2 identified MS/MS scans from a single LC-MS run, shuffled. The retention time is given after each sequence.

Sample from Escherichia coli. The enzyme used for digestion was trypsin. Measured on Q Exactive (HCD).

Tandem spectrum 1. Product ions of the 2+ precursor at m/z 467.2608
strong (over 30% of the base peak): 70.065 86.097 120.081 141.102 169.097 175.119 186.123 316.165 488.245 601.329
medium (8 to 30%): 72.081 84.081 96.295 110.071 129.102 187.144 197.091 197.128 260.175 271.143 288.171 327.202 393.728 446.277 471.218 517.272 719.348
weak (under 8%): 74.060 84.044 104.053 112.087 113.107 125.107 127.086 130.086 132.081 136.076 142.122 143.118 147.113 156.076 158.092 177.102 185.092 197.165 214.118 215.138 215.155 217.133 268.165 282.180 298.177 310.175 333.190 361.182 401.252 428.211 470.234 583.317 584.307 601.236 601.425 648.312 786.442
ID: FK[+57.0215]LPTDR [0.90]
Peak labels: 175.119 (y1 +R), 488.245 (y4 +PTD), 601.329 (y5 +L), 786.442 (y6 +K[+57.0215]), 393.728 (y6^2+), 333.190 (b2 +FK[+57.0215]), 446.277 (b3 +L), 158.092 (y1-17), 470.234 (y4-18), 471.218 (y4-17), 583.317 (y5-18), 584.307 (y5-17), 316.165 (b2-17), 70.065 (Imm-P), 74.060 (Imm-T), 86.097 (Imm-L/I), 112.087 (Imm-R-17), 120.081 (Imm-F)
Eluted at 27.0 min

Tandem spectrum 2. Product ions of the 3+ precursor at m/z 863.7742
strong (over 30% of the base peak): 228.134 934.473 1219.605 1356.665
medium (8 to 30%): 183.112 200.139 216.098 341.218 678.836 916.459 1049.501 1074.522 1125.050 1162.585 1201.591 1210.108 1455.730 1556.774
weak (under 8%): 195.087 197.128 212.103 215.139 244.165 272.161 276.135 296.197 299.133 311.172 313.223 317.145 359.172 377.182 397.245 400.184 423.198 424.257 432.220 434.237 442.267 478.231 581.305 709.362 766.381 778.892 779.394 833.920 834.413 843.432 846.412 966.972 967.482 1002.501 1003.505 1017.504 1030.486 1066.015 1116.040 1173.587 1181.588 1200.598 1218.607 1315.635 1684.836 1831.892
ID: [+57.0215]-LGLTNTTFQTVHGLDAPGQFSTAR [0.85]; other [0.15]
Peak labels: 434.237 (y4), 581.305 (y5 +F), 709.362 (y6 +Q), 766.381 (y7 +G), 432.220 (y8^2+ +P), 934.473 (y9 +A), 1049.501 (y10 +D), 1162.585 (y11 +L), 1219.605 (y12 +G), 1356.665 (y13 +H), 678.836 (y13^2+), 1455.730 (y14 +V), 1556.774 (y15 +T), 778.892 (y15^2+), 1684.836 (y16 +Q), 1831.892 (y17 +F), 916.459 (y17^2+), 966.972 (y18^2+ +T), 1017.504 (y19^2+ +T), 1074.522 (y20^2+ +N), 1125.050 (y21^2+ +T), 1181.588 (y22^2+ +L), 1210.108 (y23^2+ +G), 228.134 (b2 +[+57.0215]-LG), 341.218 (b3 +L), 442.267 (b4 +T), 846.412 (y8-17), 1201.591 (y12-18), 833.920 (y16-18^2+), 834.413 (y16-17^2+), 1066.015 (y20-17^2+), 1116.040 (y21-18^2+), 424.257 (b4-18), 200.139 (a2), 313.223 (a3), 195.087 (int(HG)), 197.128 (int(LT-18)), 215.139 (int(LT)), 216.098 (int(TN)), 272.161 (int(GLT)), 276.135 (int(FQ)), 299.133 (int(TNT-18)), 317.145 (int(TNT)), 359.172 (int(TFQ-18)), 377.182 (int(TFQ)), 423.198 (int(HGLD)), 478.231 (int(TTFQ)), 779.394 (y15^2+ M+1), 967.482 (y18^2+ M+1)
Eluted at 61.1 min